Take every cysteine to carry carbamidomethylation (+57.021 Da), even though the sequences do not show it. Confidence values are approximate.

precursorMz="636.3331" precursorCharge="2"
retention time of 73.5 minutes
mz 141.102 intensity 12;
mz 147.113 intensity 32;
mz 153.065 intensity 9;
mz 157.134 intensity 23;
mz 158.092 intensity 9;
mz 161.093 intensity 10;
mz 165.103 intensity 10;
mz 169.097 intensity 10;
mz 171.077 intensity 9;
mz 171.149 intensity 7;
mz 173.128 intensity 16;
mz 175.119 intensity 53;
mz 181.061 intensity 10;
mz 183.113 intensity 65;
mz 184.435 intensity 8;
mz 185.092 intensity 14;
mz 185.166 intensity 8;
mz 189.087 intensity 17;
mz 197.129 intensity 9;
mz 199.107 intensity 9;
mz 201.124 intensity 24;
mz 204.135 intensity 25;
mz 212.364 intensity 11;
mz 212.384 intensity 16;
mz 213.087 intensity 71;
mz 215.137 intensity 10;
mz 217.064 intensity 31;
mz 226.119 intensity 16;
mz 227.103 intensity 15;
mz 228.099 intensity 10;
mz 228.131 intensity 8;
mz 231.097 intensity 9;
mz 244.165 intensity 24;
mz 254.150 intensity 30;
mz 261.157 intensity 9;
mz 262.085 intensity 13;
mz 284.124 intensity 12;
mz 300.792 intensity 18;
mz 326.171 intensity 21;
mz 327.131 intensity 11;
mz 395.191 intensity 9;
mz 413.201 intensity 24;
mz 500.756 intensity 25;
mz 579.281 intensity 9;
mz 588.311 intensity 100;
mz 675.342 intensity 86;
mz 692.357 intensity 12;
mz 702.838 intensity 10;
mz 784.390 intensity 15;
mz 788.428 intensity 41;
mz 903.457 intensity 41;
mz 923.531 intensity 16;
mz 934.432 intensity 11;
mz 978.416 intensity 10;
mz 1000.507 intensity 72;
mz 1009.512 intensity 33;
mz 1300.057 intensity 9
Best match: LSAPDLSPTGTGR
Confidence in the match: 99%
Other possibilities: nothing close
PTMs: none; Elemental formula: C53H90N16O20; Theoretical neutral mass: 1270.6517 Da; Mass error: -0.1 ppm; Bonds covered: 7 of 12; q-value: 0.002; Protein match: Sorbin and SH3 domain containing 2 (Sorbs2, A0ABK0LBD9); Location: 367-379; Measured neutral mass: 1270.652 Da
Fragment matches:
ion	m/z
int(AP-CO)	141.10
y1-NH3	158.09
int(AP)	169.10
a2	173.13
y1	175.12
b2-H2O	183.11
int(SP)	185.09
int(PT)	199.11
b2	201.12
int(PD)	213.09
a3	244.17
b3-H2O	254.15
int(APD)	284.12
int(PDL)	326.17
int(PDLS)	413.20
y10(2+)	500.76
y6	588.31
y7	675.34
y8	788.43
y9	903.46
y10	1000.51

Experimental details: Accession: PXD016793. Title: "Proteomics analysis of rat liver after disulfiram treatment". The sample was sourced from Rattus norvegicus. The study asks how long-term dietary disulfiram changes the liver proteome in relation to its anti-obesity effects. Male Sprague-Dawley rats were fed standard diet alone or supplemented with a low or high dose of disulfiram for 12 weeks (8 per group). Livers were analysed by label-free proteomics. Conditions of this sample: strain: Sprague-Dawley; material: liver; treatment: disulfiram; dose: 100 mg/kg body weight; medium: standard diet; time: 12 weeks. Enzymatic digestion was performed using trypsin. These are HCD spectra acquired on Q Exactive.